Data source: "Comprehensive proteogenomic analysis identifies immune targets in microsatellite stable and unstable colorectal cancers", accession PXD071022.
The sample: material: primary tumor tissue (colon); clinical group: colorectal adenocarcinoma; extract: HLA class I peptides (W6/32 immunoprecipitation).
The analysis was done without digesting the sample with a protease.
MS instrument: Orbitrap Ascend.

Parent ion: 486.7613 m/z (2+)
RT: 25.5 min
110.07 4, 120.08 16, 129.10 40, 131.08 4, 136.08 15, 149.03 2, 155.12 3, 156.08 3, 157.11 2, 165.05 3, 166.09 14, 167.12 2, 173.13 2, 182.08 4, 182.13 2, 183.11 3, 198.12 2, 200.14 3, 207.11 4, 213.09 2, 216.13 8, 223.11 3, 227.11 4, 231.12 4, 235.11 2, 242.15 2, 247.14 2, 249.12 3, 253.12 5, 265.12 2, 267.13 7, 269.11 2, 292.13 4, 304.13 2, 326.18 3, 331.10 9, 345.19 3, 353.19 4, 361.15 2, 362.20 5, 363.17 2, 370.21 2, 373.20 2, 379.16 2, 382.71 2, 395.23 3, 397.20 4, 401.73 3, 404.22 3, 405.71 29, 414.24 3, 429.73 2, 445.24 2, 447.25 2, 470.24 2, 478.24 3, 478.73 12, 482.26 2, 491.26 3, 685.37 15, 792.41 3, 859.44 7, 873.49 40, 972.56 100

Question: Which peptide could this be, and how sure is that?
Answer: KAYGASKTF (0.99)

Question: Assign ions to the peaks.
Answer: immonium F 120.08; immonium Y 136.08; y1 166.09; b2-H2O 182.13; b2-NH3 183.11; b2 200.14; y2-H2O 249.12; y2 267.13; b3-H2O 345.19; y3 395.23; b8(2+) 404.22; y4 482.26; b5 491.26

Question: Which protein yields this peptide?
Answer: Replication protein A 70 kDa DNA-binding subunit (RPA1, P27694), residues 157 to 165.

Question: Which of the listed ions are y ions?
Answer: y1, y2, y3 and y4.

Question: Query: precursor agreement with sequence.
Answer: Referenced to the computed m/z of 486.7611, the error is +0.4 ppm.